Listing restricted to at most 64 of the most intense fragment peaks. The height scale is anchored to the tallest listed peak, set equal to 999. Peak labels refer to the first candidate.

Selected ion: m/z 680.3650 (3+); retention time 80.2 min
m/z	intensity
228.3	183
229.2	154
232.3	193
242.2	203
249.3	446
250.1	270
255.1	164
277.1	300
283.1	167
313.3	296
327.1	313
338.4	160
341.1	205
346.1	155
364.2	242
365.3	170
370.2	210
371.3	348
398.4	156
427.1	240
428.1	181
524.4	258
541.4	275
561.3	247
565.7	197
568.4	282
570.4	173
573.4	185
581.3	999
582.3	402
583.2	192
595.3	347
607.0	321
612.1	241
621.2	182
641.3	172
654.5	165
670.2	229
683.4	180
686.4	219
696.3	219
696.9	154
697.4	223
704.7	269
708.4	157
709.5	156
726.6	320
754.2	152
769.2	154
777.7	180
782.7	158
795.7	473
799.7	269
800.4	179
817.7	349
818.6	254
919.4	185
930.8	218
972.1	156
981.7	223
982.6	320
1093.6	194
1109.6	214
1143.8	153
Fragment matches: 249.3 = a2; 255.1 = y2; 277.1 = b2; 364.2 = b3; 398.4 = y7++; 581.3 = y5; 582.3 = y5 isotope; 612.1 = y11++; 696.3 = y6; 704.7 = b6; 795.7 = y7; 817.7 = b7; 930.8 = b8; 981.7 = y9; 1109.6 = y10
Sequence: YISILNIIQGEVDPTQVH (very strong)
Precursor mass error: -0.2 ppm
Share of listed intensity explained: 32%
Cleavage: one end was not made by the enzyme
Order not shown by the fragments: Y1-I2, I4-N6, G10-E11, P14-Q16, V17-H18

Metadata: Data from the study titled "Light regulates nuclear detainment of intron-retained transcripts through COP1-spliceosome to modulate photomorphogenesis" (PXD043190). The analysed material came from Arabidopsis thaliana. Protease for the digest: trypsin. Spectra were acquired by HCD fragmentation; the instrument was Orbitrap Fusion. Fragments were measured at unit resolution, so match them within 0.5 m/z.